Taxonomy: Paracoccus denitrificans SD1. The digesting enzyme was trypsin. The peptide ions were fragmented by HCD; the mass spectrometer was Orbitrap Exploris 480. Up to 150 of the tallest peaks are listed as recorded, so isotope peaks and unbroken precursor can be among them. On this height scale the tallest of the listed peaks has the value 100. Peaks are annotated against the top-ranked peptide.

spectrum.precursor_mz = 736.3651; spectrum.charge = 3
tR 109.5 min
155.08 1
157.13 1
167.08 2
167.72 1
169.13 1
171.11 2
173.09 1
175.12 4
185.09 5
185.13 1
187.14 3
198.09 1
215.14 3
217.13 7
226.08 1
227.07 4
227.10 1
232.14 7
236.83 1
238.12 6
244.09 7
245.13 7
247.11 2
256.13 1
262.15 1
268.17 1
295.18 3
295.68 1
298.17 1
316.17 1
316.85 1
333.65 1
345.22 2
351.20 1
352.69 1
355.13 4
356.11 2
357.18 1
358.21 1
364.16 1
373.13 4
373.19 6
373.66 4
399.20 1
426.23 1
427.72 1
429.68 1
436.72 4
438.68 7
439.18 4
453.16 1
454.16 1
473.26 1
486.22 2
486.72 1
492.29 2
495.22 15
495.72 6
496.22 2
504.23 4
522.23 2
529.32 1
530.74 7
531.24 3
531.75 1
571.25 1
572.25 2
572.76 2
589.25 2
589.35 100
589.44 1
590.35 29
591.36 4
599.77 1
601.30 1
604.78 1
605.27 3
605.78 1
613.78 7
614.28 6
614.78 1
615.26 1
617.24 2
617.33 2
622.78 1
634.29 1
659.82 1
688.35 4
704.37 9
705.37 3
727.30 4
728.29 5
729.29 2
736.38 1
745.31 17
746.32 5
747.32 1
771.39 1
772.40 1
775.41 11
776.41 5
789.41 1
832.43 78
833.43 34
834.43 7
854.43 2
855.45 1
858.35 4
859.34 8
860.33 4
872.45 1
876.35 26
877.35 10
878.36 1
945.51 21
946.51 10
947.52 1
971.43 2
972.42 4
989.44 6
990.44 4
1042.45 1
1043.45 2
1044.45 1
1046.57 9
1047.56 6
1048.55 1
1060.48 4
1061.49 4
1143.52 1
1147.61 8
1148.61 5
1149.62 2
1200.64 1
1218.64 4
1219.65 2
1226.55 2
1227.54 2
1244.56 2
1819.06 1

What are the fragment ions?
175.12 is y1+, 232.14 is y2+, 345.22 is y3+, 492.29 is y4+, 589.35 is y5+, 295.18 is y5++, 704.37 is y6+, 352.69 is y6++, 775.41 is y7+, 832.43 is y8+, 945.51 is y9+, 473.26 is y9++, 1046.57 is y10+, 1147.61 is y11+, 1218.64 is y12+, 244.09 is b2+, 373.13 is b3+, 745.31 is b6+, 876.35 is b7+, 989.44 is b8+, 1060.48 is b9+, 1200.64 is y12-H2O+, 226.08 is b2-H2O+, 227.07 is b2-NH3+, 355.13 is b3-H2O+, 356.11 is b3-NH3+, 453.16 is b4-NH3+, 727.30 is b6-H2O+, 728.29 is b6-NH3+, 858.35 is b7-H2O+, 859.34 is b7-NH3+, 971.43 is b8-H2O+, 972.42 is b8-NH3+, 1043.45 is b9-NH3+, 1143.52 is b10-H2O+, 1244.56 is b11-H2O+, 155.08 is internal AT-H2O, 157.13 is internal LA-CO, 171.11 is internal LG, 173.09 is internal AT, 185.13 is internal LA, 187.14 is internal TL-CO, 215.14 is internal TL, 217.13 is internal PF-CO, 227.10 is internal EP, 245.13 is internal PF, 316.17 is internal MLA, 357.18 is internal LGAD, 358.21 is internal PFI, 373.19 is internal PFQ, 504.23 is internal PFQM, 688.35 is internal PFQMLA, 295.68 is y5++ 13C, 590.35 is y5+ 13C, 591.36 is y5+ 13C2, 705.37 is y6+ 13C, 729.29 is b6-NH3+ 13C, 746.32 is b6+ 13C, 747.32 is b6+ 13C2, 776.41 is y7+ 13C, 833.43 is y8+ 13C, 834.43 is y8+ 13C2, 877.35 is b7+ 13C, 878.36 is b7+ 13C2, 946.51 is y9+ 13C, 947.52 is y9+ 13C2, 990.44 is b8+ 13C, 1044.45 is b9-NH3+ 13C, 1061.49 is b9+ 13C, 1148.61 is y11+ 13C, 1149.62 is y11+ 13C2, 1219.65 is y12+ 13C

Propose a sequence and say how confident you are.
* QDEPFQMLATTLGADPFIGR, probability 99%